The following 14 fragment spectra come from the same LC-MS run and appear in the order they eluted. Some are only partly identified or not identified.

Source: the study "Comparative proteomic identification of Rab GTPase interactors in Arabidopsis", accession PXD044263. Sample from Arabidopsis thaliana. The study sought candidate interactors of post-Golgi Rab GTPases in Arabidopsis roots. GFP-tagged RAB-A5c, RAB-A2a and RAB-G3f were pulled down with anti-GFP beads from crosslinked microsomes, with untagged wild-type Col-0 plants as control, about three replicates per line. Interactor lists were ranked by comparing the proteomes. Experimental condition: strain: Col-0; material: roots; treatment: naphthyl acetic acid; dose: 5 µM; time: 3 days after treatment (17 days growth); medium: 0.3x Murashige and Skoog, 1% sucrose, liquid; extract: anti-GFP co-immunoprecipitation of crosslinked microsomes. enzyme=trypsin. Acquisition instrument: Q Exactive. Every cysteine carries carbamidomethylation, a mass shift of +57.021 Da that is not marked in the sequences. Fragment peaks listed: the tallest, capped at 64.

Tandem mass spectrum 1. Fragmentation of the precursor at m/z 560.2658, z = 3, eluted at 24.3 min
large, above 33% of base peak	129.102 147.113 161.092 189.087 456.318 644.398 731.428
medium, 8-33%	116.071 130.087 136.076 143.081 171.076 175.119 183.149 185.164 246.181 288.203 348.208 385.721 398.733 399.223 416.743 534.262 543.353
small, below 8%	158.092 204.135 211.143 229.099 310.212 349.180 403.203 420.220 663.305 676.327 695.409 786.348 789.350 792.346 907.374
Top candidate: VLKNDTTDEENASSR 90%
Formula: C66H111N21O30
Monoisotopic mass: 1677.7806 Da
Precursor error: -3.0 ppm
Precursor neutral mass: 1677.776 Da
Fragment matches: y1-NH3 158.092, y1 175.119, a2 185.164, y3 349.180, y4 420.220, y5 534.262, y6 663.305, y7 792.346, y8 907.374

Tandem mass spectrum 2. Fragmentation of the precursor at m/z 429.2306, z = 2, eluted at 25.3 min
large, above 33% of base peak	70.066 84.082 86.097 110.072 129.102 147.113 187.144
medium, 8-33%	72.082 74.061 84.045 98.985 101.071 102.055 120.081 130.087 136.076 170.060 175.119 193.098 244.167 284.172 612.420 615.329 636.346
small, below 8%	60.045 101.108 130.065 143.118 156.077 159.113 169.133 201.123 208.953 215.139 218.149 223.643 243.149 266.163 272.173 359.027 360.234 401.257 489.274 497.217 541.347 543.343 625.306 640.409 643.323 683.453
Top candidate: no peptide assigned
Precursor neutral mass: 856.447 Da

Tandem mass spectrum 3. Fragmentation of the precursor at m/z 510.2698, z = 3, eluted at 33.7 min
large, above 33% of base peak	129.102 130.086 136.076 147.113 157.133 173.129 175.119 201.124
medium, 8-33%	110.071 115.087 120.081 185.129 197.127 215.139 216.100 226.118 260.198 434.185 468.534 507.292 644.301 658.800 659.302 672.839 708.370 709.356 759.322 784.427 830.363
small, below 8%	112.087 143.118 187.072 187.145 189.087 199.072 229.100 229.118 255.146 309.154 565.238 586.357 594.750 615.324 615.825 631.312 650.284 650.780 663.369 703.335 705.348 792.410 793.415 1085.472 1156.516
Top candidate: LADTDARAEPQTIK 99%
Formula: C64H109N19O24
Monoisotopic mass: 1527.7893 Da
Precursor error: -1.1 ppm
Precursor neutral mass: 1527.788 Da
Fragment matches: immonium R-NH3 112.087, y1-H2O 129.102, y1-NH3 130.086, y1 147.113, a2 157.133, b2 185.129, y2 260.198, y9^2 507.292, y5 586.357, y11^2 615.324, y12^2 672.839

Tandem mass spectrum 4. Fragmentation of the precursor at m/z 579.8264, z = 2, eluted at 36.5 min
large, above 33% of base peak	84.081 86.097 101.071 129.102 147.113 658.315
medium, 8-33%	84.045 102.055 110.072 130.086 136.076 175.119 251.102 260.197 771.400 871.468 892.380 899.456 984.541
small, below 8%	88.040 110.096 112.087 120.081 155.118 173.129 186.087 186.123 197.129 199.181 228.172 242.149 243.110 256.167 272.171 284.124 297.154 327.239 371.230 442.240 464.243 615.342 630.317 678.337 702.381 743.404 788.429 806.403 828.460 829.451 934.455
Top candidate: RGEVSEIQLK 80%
Precursor neutral mass: 1157.638 Da
Fragment matches: immonium E-H2O 84.045, immonium K-NH3 84.081, immonium L/I 86.097, immonium Q 101.071, immonium E 102.055, immonium R-NH3 112.087, y1-H2O 129.102, y1-NH3 130.086, y1 147.113, int(IQ) 242.149, y2 260.197, y3-NH3 371.230, b4 442.240, a6 630.317, b6 658.315, a7 743.404, b7 771.400, a8 871.468, b8 899.456, y9-H2O 984.541

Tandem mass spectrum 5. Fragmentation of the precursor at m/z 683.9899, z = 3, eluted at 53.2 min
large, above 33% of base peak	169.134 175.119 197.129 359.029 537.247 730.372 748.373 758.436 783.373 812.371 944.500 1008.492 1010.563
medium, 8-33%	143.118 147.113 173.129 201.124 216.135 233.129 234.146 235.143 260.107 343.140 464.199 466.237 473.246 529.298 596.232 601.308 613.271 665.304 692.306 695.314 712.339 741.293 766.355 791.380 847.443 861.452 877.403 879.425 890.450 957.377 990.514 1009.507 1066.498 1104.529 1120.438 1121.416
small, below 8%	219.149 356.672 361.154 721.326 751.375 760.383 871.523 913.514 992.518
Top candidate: QQNQGGVAMGAPVFQGGM[Oxidation]TR 90%
Formula: C84H136N28O28S2
Monoisotopic mass: 2048.9520 Da
Precursor error: -2.0 ppm
Precursor neutral mass: 2048.948 Da
Fragment matches: y1 175.119, int(AMG) 260.107, y5-CH4SO 473.246, y5 537.247, y6-CH4SO 601.308, b6 613.271, y6 665.304, b7-NH3 695.314, b7 712.339, y7-CH4SO 748.373, b8-NH3 766.355, b8 783.373, y7 812.371, y8-CH4SO 847.443, y9-CH4SO 944.500, y9 1008.492

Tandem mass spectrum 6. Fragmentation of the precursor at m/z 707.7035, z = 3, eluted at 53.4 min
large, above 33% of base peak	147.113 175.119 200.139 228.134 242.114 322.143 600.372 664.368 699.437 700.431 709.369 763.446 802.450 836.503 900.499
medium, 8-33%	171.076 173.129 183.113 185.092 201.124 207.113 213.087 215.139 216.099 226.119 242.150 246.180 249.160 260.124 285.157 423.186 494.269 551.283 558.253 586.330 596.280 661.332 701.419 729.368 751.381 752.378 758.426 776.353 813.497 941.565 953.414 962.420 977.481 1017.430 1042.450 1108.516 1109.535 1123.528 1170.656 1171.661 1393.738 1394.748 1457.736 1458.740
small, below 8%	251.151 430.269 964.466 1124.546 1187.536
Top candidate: KTSAYISQNDLHVGIM[Oxidation]TVK 99%
Formula: C92H153N25O30S
Monoisotopic mass: 2120.0936 Da
Precursor error: -2.3 ppm
Precursor neutral mass: 2120.089 Da
Fragment matches: y1 147.113, int(TSA-H2O) 242.114, y2 246.180, int(TSA) 260.124, int(TSAY) 423.186, y4-CH4SO 430.269, y4 494.269, b5 551.283, y6-CH4SO 600.372, b6 664.368, y7-CH4SO 699.437, b13^2 729.368, y7 763.446, y8-CH4SO 836.503, y8 900.499, b10 1108.516, y13-CH4SO 1393.738, y13-CH4SO isotope 1394.748, b13 1457.736, b13 isotope 1458.740

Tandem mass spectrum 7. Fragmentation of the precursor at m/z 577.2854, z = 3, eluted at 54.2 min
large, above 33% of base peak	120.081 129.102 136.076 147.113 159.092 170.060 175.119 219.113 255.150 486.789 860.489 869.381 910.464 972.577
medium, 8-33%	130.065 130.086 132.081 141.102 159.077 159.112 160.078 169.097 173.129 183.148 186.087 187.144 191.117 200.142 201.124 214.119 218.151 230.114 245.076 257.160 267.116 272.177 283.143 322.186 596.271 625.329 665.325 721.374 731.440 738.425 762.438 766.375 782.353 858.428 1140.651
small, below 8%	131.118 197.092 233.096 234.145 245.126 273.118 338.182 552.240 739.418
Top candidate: no peptide assigned
Precursor neutral mass: 1728.834 Da

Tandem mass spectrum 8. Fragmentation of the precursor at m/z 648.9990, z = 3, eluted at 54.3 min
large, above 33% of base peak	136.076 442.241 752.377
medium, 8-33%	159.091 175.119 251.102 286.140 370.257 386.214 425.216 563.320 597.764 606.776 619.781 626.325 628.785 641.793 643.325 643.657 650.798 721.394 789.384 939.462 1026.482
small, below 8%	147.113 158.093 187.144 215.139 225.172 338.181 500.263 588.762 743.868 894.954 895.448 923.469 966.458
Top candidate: RLGDPSYLSWNRNPGGR 90%
Formula: C84H129N29O25
Monoisotopic mass: 1943.9714 Da
Precursor error: +1.9 ppm
Organism: Arabidopsis thaliana
Precursor neutral mass: 1943.975 Da
Fragment matches: immonium Y 136.076, y1-NH3 158.093, immonium W 159.091, y1 175.119, int(SY) 251.102, int(LGD) 286.140, y4 386.214, b4-NH3 425.216, b4 442.241, y5 500.263, b6 626.325, precursor-NH3^3 643.325, precursor-NH3^3 isotope 643.657, y13-NH3^2 743.868, y13^2 752.377, b7 789.384, y8-NH3 939.462, y9-NH3 1026.482

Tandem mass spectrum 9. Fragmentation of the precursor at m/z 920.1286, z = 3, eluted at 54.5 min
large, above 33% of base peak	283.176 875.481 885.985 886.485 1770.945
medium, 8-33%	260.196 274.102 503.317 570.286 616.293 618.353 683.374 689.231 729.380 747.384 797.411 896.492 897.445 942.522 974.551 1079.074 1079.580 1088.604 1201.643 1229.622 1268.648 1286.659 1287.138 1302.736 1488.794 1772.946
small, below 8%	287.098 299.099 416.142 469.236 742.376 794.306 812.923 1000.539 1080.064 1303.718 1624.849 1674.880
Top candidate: SVDGGGESADLPGKGETINVKEDGSVLK 90%
Formula: C115H192N32O46
Monoisotopic mass: 2757.3668 Da
Precursor error: -1.0 ppm
Organism: Arabidopsis thaliana
Precursor neutral mass: 2757.364 Da
Fragment matches: y2 260.196, int(GES) 274.102, int(PGK) 283.176, int(DGGG) 287.098, y5 503.317, int(PGKGET) 570.286, y6 618.353, y7-H2O 729.380, y7 747.384, y8 875.481, y17^2 885.985, y17^2 isotope 886.485, y18^2 942.522, y9 974.551, y21^2 1079.074, y21^2 isotope 1079.580, y10 1088.604, y26^2 1286.659, y12 1302.736, y14 1488.794, y17 1770.945

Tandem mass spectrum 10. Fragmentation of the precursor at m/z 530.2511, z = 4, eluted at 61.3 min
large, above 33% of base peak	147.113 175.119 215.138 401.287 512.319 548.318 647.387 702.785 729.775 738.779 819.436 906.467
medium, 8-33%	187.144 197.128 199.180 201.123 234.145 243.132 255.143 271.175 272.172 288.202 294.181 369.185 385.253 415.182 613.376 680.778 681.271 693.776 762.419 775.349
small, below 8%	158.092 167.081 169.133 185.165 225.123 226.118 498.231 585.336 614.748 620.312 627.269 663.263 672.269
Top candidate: no confident match
Precursor neutral mass: 2116.975 Da

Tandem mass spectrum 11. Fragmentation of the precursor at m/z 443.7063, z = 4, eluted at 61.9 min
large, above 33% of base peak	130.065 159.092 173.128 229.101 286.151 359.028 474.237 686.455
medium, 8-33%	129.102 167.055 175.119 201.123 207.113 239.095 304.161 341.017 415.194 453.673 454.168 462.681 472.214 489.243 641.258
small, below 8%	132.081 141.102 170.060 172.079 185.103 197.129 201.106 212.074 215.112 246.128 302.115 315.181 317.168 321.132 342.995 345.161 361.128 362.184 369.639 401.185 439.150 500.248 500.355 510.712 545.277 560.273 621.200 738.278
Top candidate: unknown
Precursor neutral mass: 1770.796 Da

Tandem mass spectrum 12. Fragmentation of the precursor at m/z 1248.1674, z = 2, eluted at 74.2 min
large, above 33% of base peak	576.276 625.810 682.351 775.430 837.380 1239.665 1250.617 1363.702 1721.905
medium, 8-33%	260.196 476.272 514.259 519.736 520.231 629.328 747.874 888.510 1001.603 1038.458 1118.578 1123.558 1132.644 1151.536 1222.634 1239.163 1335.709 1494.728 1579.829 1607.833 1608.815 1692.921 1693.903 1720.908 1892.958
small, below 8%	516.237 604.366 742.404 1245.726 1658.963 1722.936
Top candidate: ELRDHADSNIVIMLIGNKTDLK 90%; LERDHADSNIVIMLIGNKTDLK 10%
These differ by one swap of neighbours.
Formula: C107H183N31O35S
Monoisotopic mass: 2494.3214 Da
Precursor error: -0.4 ppm
Precursor neutral mass: 2494.320 Da
Fragment matches, taking the likeliest candidate: y2 260.196, y4 476.272, b4 514.259, y5 604.366, b11^2 625.810, b12^2 682.351, b13^2 747.874, y7 775.430, b7 837.380, y8 888.510, y9 1001.603, b9 1038.458, b20^2 1118.578, y10 1132.644, b10 1151.536, precursor-H2O^2 1239.163, precursor-NH3^2 1239.665, y11 1245.726, b11 1250.617, a12 1335.709, b12 1363.702, b13 1494.728, a14 1579.829, b14 1607.833, y15 1658.963, b15 1720.908, b15 isotope 1721.905

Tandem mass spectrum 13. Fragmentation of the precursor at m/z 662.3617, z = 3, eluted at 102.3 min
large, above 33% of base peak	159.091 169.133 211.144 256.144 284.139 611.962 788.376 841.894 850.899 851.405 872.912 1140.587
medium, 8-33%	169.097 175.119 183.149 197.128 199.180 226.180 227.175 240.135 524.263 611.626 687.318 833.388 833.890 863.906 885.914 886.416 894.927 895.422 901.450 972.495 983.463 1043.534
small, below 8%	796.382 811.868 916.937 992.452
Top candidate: IIVMFGALPAALTYYWR 99%
Formula: C98H145N21O21S
Monoisotopic mass: 1984.0645 Da
Precursor error: -0.6 ppm
Precursor neutral mass: 1984.063 Da
Fragment matches: immonium W 159.091, y1 175.119, a2 199.180, b2 227.175, int(PAA) 240.135, y3 524.263, y4 687.318, y5 788.376, y6 901.450, y7 972.495, y8 1043.534, y9 1140.587

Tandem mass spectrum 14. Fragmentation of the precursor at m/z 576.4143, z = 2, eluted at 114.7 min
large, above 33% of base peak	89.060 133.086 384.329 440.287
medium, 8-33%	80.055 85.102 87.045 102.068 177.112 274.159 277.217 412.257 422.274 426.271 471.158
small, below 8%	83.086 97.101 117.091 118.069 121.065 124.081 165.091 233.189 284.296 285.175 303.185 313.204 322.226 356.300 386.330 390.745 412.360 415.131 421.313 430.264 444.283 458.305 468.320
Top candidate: unidentified
Precursor neutral mass: 1150.814 Da